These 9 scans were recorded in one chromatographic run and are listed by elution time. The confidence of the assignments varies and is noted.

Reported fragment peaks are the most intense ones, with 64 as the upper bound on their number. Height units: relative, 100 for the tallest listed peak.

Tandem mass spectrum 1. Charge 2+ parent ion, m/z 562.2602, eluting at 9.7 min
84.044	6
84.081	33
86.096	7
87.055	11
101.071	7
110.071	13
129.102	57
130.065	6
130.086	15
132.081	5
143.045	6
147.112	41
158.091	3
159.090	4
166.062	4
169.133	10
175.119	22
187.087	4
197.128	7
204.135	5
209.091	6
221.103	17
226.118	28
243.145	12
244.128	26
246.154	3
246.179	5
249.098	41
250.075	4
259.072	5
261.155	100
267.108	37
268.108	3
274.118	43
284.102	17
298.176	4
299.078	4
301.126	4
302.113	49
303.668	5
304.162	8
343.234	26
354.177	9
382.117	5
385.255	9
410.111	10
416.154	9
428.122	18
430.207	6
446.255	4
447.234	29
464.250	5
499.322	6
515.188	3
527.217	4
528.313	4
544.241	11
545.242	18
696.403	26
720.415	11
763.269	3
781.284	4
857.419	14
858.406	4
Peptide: unidentified

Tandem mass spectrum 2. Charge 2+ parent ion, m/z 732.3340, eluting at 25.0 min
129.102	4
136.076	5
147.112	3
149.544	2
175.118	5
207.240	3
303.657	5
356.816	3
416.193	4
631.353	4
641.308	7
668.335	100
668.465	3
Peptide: unidentified

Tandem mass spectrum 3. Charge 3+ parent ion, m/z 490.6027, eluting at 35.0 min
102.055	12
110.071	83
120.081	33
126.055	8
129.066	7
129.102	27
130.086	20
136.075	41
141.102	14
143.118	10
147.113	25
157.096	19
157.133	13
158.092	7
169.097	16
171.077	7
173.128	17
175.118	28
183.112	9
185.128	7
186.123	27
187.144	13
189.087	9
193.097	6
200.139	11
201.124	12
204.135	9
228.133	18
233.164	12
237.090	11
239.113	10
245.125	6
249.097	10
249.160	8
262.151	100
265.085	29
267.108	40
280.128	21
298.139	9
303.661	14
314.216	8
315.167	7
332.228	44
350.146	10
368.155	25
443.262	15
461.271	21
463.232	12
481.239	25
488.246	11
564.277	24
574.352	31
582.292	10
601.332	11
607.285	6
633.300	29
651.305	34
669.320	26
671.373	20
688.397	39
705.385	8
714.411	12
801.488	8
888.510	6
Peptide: HETLTSLNLEK[Carbamidomethyl]K
How sure: leaning, 75%
Also possible: something else [doubtful, 25%]
Explained peaks: 102.055 = imm. E; 110.071 = imm. H; 129.102 = y1-H2O; 130.086 = y1-NH3; 147.113 = y1; 171.077 = internal TS-H2O; 173.128 = internal SL-CO; 183.112 = internal SL-H2O; 189.087 = internal TS; 200.139 = internal LN-CO; 201.124 = internal SL; 228.133 = internal LN; 239.113 = a2; 249.097 = b2-H2O; 267.108 = b2; 314.216 = y2-H2O; 315.167 = internal EK[Carbamidomethyl]; 332.228 = y2; 350.146 = b3-H2O; 368.155 = b3; 443.262 = y3-H2O; 461.271 = y3; 463.232 = b4-H2O; 481.239 = b4; 564.277 = b5-H2O; 574.352 = y4; 582.292 = b5; 651.305 = b6-H2O; 669.320 = b6; 671.373 = y5-NH3; 688.397 = y5; 801.488 = y6; 888.510 = y7

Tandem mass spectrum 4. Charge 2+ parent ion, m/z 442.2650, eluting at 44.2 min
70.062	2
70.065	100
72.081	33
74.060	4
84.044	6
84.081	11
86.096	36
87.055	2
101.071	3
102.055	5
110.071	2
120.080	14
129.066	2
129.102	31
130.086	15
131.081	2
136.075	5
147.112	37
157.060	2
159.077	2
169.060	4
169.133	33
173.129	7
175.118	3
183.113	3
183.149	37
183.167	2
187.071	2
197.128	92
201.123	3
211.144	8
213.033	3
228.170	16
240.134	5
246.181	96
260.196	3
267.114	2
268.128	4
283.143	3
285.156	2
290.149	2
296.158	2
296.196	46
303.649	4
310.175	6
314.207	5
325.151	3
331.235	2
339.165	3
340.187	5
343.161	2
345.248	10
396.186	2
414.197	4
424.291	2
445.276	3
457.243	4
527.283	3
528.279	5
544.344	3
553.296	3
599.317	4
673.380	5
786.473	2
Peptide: PLEVNAIK
How sure: fairly confident, 95%
Explained intensity: 47% | Backbone bonds with an ion: 7 of 7 | Protein match: U4/U6.U5 tri-snRNP-associated protein 1 (SART1, O43290)
Explained peaks: 70.065 = imm. P; 72.081 = imm. V; 84.044 = imm. E-H2O; 84.081 = imm. K-NH3; 86.096 = imm. L/I; 87.055 = imm. N; 102.055 = imm. E; 129.102 = y1-H2O; 130.086 = y1-NH3; 147.112 = y1; 183.149 = a2; 211.144 = b2; 260.196 = y2; 285.156 = internal VNA; 314.207 = y3-NH3; 325.151 = internal EVN-H2O; 331.235 = y3; 340.187 = b3; 343.161 = internal EVN; 414.197 = internal EVNA; 445.276 = y4; 544.344 = y5; 553.296 = b5; 673.380 = y6; 786.473 = y7

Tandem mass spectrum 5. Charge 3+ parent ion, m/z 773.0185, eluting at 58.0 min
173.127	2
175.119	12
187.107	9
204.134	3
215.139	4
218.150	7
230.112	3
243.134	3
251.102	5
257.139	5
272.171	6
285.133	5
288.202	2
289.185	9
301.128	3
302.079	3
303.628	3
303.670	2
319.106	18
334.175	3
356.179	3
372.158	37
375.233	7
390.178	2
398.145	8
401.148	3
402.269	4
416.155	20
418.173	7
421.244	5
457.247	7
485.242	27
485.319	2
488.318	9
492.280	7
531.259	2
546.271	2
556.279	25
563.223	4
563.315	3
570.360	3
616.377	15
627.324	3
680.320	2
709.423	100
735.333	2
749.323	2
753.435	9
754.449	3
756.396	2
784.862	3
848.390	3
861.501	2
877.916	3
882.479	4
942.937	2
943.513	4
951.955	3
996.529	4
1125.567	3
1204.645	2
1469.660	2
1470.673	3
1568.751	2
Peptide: DYHFK[Carboxymethyl]VDNDENEHQLSLR
How sure: leaning, 75%
Also possible: something else [doubtful, 25%]
Explained peaks: 175.119 = y1; 251.102 = a2; 288.202 = y2; 375.233 = y3; 398.145 = b3-H2O; 416.155 = b3; 488.318 = y4; 563.223 = b4; 616.377 = y5; 680.320 = y16+++; 735.333 = y12++; 749.323 = b5; 753.435 = y6; 784.862 = y13++; 848.390 = b6; 877.916 = y14++; 882.479 = y7; 942.937 = y15-NH3++; 996.529 = y8; 1125.567 = y9; 1469.660 = y12; 1470.673 = y12 iso1

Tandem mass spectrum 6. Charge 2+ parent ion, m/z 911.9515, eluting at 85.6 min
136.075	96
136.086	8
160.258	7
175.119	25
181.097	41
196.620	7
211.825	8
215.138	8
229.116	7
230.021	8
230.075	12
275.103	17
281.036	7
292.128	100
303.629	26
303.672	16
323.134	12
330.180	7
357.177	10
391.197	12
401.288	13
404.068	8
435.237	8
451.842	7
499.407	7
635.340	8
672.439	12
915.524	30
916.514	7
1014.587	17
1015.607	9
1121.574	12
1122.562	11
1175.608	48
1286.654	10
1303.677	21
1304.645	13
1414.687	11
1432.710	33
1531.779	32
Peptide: YQVEQC[Carbamidomethyl]VN[Deamidated]EASIIIR
How sure: leaning, 70%
Also possible: YQVEQ[Deamidated]C[Carbamidomethyl]VNEASIIIR [doubtful, 15%]; something else [doubtful, 15%]
Too few site-determining ions to place the modification firmly.
Protein match: Spermatid perinuclear RNA-binding protein (STRBP, Q96SI9)
Explained peaks (top candidate): 136.075 = imm. Y; 175.119 = y1; 229.116 = internal VE; 275.103 = b2-NH3; 292.128 = b2; 357.177 = internal QVE; 391.197 = b3; 401.288 = y3; 672.439 = y6; 916.514 = y8; 1175.608 = y10; 1286.654 = y11-NH3; 1303.677 = y11; 1414.687 = y12-H2O; 1432.710 = y12; 1531.779 = y13

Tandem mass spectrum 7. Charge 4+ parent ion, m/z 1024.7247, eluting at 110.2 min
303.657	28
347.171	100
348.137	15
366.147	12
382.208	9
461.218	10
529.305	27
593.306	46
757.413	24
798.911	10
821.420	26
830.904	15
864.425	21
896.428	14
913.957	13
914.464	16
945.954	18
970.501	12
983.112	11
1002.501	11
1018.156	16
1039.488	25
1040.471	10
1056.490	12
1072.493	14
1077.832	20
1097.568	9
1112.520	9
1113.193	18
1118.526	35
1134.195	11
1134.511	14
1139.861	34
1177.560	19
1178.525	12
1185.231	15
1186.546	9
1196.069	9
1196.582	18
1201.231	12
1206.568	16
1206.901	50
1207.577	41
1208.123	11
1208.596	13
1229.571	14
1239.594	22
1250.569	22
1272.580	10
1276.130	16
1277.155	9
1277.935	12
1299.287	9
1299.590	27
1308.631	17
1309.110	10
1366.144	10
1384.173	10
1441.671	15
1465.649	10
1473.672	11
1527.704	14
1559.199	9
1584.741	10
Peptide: AQFMSLWDGLDTDHSC[Carbamidomethyl]QVIVMGATNRPQDLDSAIM[Oxidation]R via the M+1 peak
How sure: fairly confident, 90%
Explained intensity: 54% | Backbone bonds with an ion: 16 of 35 | Protein match: Outer mitochondrial transmembrane helix translocase (ATAD1, Q8NBU5)
Explained peaks: 347.171 = b3; 348.137 = internal FMS-H2O; 366.147 = internal FMS; 529.305 = y5-CH4SO; 593.306 = y5; 798.911 = y15-CH4SO++; 821.420 = y7; 830.904 = y15++; 864.425 = y16-CH4SO++; 896.428 = y16++; 913.957 = y17-CH4SO++; 914.464 = y17-CH4SO++ iso1; 945.954 = y17++; 970.501 = y18-CH4SO++; 1002.501 = y18++; 1039.488 = y28+++; 1077.832 = y29+++; 1139.861 = y30+++; 1177.560 = y31+++; 1196.069 = y21++; 1206.568 = y32+++; 1206.901 = y32+++ iso1; 1239.594 = y22++; 1299.287 = y34+++; 1299.590 = y23-NH3++; 1441.671 = y26-CH4SO++; 1473.672 = y26++

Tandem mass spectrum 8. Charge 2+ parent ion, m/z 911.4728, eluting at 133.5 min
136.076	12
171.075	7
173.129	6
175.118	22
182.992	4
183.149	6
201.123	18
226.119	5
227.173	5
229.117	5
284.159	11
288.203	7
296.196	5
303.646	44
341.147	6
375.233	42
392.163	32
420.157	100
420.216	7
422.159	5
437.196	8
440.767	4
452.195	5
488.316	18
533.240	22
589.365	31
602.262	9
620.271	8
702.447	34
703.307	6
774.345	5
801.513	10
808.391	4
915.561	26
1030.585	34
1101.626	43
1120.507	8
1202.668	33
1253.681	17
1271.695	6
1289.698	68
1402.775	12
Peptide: C[Pyro-carbamidomethyl]YILSTADNVLTLSLR
How sure: leaning, 70%
Also possible: something else [doubtful, 30%]
Explained peaks: 136.076 = imm. Y; 173.129 = internal LS-CO; 175.118 = y1; 201.123 = internal LS; 227.173 = internal IL; 288.203 = y2; 375.233 = y3; 392.163 = a3; 420.157 = b3; 488.316 = y4; 533.240 = b4; 589.365 = y5; 602.262 = b5-H2O; 620.271 = b5; 702.447 = y6; 703.307 = b6-H2O; 774.345 = b7-H2O; 801.513 = y7; 915.561 = y8; 1030.585 = y9; 1101.626 = y10; 1202.668 = y11; 1271.695 = y12-H2O; 1289.698 = y12; 1402.775 = y13

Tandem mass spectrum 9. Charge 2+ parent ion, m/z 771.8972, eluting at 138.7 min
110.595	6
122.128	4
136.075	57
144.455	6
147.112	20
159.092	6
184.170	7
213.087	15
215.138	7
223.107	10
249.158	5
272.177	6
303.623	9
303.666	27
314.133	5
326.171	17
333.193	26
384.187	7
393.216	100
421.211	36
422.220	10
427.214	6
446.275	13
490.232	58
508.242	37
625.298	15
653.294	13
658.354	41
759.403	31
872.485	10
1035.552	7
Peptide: RTYSYLTPDLWK
How sure: confident, 99%
Explained intensity: 67% | Backbone bonds with an ion: 8 of 11 | Protein match: Small ribosomal subunit protein uS5 (rps-2, P51403)
Explained peaks: 136.075 = imm. Y; 147.112 = y1; 159.092 = imm. W; 213.087 = internal PD; 215.138 = internal LT; 314.133 = internal TPD; 326.171 = internal PDL; 333.193 = y2; 384.187 = b6-NH3++; 421.211 = b3; 427.214 = internal LTPD; 446.275 = y3; 490.232 = b4-H2O; 508.242 = b4; 653.294 = b5-H2O; 658.354 = y5; 759.403 = y6; 872.485 = y7; 1035.552 = y8

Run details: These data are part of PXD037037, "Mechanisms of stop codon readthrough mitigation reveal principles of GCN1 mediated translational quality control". Species listed for the study: Caenorhabditis elegans and Homo sapiens. For digestion, trypsin was used. Tandem mass spectra were obtained on Q Exactive HF by means of HCD fragmentation.